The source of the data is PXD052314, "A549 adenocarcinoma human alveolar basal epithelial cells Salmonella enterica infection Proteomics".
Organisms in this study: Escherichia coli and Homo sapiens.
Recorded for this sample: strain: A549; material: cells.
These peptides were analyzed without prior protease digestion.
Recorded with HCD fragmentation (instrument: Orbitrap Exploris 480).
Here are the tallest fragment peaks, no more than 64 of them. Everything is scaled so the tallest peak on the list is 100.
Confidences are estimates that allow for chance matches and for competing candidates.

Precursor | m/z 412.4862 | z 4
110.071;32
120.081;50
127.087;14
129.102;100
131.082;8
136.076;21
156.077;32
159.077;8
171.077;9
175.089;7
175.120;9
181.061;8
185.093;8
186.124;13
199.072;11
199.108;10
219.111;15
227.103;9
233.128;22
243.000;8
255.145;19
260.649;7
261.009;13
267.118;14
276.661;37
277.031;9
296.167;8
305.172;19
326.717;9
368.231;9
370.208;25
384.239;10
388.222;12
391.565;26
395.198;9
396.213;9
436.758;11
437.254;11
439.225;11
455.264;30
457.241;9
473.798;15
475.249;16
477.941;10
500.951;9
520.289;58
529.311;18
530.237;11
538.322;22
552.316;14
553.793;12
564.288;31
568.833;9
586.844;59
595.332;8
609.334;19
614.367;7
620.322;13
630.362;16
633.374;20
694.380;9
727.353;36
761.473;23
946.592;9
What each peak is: y4 = 520.289; y4(2+) = 260.649; y5 +L = 633.374; y6 +K = 761.473; y8 +GK = 946.592; y8(2+) = 473.798; y9(2+) +E = 538.322; y10(2+) +P = 586.844; y10(3+) = 391.565; y11(2+) +S = 630.362; y13(3+) +AT = 477.941; b4 = 388.222; b5 +S = 475.249; y9-H2O(2+) = 529.311; b2-NH3 = 199.108; b4-H2O = 370.208; b5-H2O = 457.241; immonium F = 120.081
Top candidate: KSATSPEGKKLPRTF (prob. 99%)
Mods: none | Elemental formula: C73H123N21O22 | Calculated monoisotopic mass: 1645.9152 Da | Precursor mass error: +0.3 ppm | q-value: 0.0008 | Protein match: Elongation factor 2 (EEF2, P13639) | Position in protein: 275-289 | Species: Homo sapiens | Neutral mass: 1645.916 Da | Stretches of unproven order: K1-S2, A3-T4, G8-K9, P12-F15